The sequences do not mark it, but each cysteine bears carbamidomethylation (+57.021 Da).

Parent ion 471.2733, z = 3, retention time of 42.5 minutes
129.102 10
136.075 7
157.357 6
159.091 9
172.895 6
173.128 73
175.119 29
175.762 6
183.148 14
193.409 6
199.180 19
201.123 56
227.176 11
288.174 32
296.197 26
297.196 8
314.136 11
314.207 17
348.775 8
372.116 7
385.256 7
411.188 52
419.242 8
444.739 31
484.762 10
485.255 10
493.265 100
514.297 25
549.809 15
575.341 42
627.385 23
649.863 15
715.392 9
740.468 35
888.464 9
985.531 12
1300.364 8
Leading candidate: LSLLPPTDPFRR
Match confidence: high, 99%
PTMs: none
Elemental formula: C65H106N18O17
Calculated monoisotopic mass: 1410.7983 Da
Precursor error: -0.2 ppm
Matched intensity: 71%
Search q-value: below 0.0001
Protein match: U3 small nucleolar ribonucleoprotein protein IMP3 (IMP3, P32899)
Protein positions: 61-72
Taxon: Saccharomyces cerevisiae
Precursor neutral mass: 1410.798 Da
Residues whose order the peaks leave open: P6-D8, P9-R11
Fragment assignments:
129.102 10 n/a
136.075 7 n/a
157.357 6 n/a
159.091 9 n/a
172.895 6 n/a
173.128 73 a2
175.119 29 y1
175.762 6 n/a
183.148 14 n/a
193.409 6 n/a
199.180 19 internal LL-CO
201.123 56 b2
227.176 11 internal LL
288.174 32 y4++
296.197 26 b3-H2O
297.196 8 n/a
314.136 11 internal PTD
314.207 17 b3
348.775 8 n/a
372.116 7 n/a
385.256 7 n/a
411.188 52 internal PPTD
419.242 8 n/a
444.739 31 y7++
484.762 10 n/a
485.255 10 n/a
493.265 100 y8++
514.297 25 n/a
549.809 15 y9++
575.341 42 y4
627.385 23 n/a
649.863 15 y11++
715.392 9 n/a
740.468 35 n/a
888.464 9 y7
985.531 12 y8
1300.364 8 n/a

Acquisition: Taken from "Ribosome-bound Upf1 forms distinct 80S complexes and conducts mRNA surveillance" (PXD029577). Organism: Saccharomyces cerevisiae. Conditions of this sample: method: Orbitrap Fusion Lumos, C-terminal FLAG tag dataset. Proteins were proteolysed with trypsin.